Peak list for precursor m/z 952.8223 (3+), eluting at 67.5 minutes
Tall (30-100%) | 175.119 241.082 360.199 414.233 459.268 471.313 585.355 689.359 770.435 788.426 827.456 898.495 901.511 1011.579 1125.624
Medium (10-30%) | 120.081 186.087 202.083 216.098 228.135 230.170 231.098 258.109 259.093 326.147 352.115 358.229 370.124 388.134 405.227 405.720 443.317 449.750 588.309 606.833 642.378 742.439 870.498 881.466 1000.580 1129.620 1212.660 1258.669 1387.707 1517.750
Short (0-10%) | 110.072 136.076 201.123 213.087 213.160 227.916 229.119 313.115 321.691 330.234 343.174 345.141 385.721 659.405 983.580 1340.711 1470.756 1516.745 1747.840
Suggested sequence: (+229.16)-GALNGQGALNSQEEEEVIVTEVGQR
Est. probability: 99%
Modifications: a TMT 6/10/11-plex tag on the N-terminus
Formula: C116[13C]4H199N34[15N]O45
Calculated monoisotopic mass: 2855.4464 Da
Mass error: -0.5 ppm
Explained intensity: 85%
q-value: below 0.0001
Protein match: A-kinase anchor protein 12 (AKAP12, Q02952)
Residues: 86-110
Organism: Homo sapiens
Fragment matches:
175.119  y1
186.087  internal-GQ
201.123  internal-VT
202.083  internal-NS
213.087  internal-TE-H2O
213.160  internal-VI
216.098  internal-SQ
228.135  internal-LN
229.119  internal-EV
230.170  intact tag
231.098  internal-TE
241.082  internal-EE-H2O
258.109  internal-QE
259.093  internal-EE
330.234  a2
343.174  y3-NH3
345.141  internal-SQE
358.229  b2
360.199  y3
370.124  internal-EEE-H2O
388.134  internal-EEE
443.317  a3
459.268  y4
471.313  b3
585.355  b4
588.309  y5
642.378  b5
689.359  y6
742.439  a6
770.435  b6
788.426  y7
827.456  b7
870.498  a8
881.466  b8-NH3
898.495  b8
901.511  y8
983.580  a9
1000.580  y9
1011.579  b9
1125.624  b10
1129.620  y10
1212.660  b11
1258.669  y11
1340.711  b12
1387.707  y12
1516.745  y13
1517.750  y13 13C

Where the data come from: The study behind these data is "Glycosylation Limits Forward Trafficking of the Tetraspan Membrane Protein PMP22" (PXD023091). The analysed material came from Homo sapiens. The study asks how N-glycosylation and ER quality control factors limit plasma membrane trafficking of PMP22 and its Charcot-Marie-Tooth disease variants. Myc-tagged wild type, glycosylation-deficient N41Q and unstable L16P PMP22 were expressed in HEK293 cells and co-immunoprecipitated with anti-myc beads; interacting proteins were quantified by TMT 6-plex against mock (untagged) controls. HEK293 cells transfected with myc-PMP22 variants; anti-myc co-IP from CHAPS lysates, chloroform/methanol precipitation, trypsin digestion, TMT 6-plex labelling; MudPIT LC-MS/MS on Q Exactive HF or Exploris 480, DDA HCD. Conditions of this sample: strain: HEK293; material: cell lysate; treatment: anti-myc co-immunoprecipitation (PMP22 bait); extract: anti-myc immunoprecipitate; method: TMT 6-plex, MudPIT LC-MS/MS. Digested with trypsin. Method used for fragmentation: HCD.